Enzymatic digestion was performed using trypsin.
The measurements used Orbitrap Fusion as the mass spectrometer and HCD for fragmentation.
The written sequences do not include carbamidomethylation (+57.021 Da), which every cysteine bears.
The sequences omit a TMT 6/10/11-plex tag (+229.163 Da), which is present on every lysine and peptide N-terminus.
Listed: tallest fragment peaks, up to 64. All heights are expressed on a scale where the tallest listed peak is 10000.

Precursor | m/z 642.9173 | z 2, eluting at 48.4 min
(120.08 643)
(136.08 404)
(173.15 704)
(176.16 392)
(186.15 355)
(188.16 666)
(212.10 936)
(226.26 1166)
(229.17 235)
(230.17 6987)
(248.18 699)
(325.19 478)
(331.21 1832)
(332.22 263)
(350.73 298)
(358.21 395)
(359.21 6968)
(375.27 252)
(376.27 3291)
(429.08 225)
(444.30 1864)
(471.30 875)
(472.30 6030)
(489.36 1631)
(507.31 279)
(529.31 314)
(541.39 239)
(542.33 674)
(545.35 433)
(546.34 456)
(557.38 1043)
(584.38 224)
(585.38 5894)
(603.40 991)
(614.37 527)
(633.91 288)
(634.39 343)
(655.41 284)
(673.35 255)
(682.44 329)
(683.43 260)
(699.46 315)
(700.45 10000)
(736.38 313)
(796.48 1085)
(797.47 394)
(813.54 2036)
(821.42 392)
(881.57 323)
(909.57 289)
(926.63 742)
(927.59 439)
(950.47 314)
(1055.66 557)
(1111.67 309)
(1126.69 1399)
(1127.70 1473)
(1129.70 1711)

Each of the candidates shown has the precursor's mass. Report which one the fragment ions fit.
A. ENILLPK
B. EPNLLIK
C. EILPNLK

The answer is EILPNLK, option C. Matching the b and y ions to the spectrum gives 4 for A, 6 for B and 12 for C.

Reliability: very strong
Peak labels:
ion	m/z
internal PN	212.10
intact tag	230.17
internal LPN	325.19
a1	331.21
y4++	350.73
b1	359.21
y1	376.27
a2	444.30
b2	472.30
y2	489.36
a3	557.38
b3	585.38
y3	603.40
p-H2O++	633.91
p-NH3++	634.39
y4-H2O	682.44
y4-NH3	683.43
y4	700.45
b5	796.48
y5	813.54
a6	881.57
b6	909.57
y6	926.63